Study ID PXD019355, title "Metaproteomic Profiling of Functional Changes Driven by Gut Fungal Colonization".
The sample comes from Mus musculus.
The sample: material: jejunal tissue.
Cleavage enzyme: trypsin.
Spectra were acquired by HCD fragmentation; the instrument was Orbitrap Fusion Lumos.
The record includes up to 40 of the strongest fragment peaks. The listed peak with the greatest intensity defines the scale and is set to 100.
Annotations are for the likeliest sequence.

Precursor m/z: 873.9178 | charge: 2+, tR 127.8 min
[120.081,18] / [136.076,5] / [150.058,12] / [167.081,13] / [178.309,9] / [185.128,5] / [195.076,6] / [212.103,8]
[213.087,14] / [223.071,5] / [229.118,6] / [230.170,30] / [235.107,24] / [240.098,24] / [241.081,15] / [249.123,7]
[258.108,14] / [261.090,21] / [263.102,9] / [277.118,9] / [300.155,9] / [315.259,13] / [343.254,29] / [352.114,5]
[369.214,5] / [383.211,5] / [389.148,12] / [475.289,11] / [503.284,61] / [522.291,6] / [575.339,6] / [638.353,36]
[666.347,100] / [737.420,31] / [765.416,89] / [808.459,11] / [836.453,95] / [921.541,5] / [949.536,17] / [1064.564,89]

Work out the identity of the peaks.
y1 (150.058), b1 (343.254), b2 (503.284), b3 (666.347), b4 (765.416), b5 (836.453), b6 (949.536), b7 (1064.564), y2-H2O (261.090), y3-H2O (389.148), a1 (315.259), a2 (475.289), a3 (638.353), a4 (737.420), a5 (808.459), a6 (921.541), int AL (185.128), int LD (229.118), int DF-CO (235.107), int EQ-H2O (240.098), int FE-CO (249.123), int EQ (258.108), int DF (263.102), int FE (277.118), int ALD (300.155), immonium F (120.081), immonium Y (136.076), tag ion (230.170)

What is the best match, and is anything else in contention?
(+229.16)-LC(+57.02)YVALDFEQEM (0.99)

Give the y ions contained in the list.
y1.

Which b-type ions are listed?
b1, b2, b3, b4, b5, b6 and b7.

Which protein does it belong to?
Actin, cytoplasmic 2 (Actg1, P63260), residues 216 to 227 (other genes whose proteins hold it: 2).

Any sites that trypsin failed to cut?
The peptide contains none.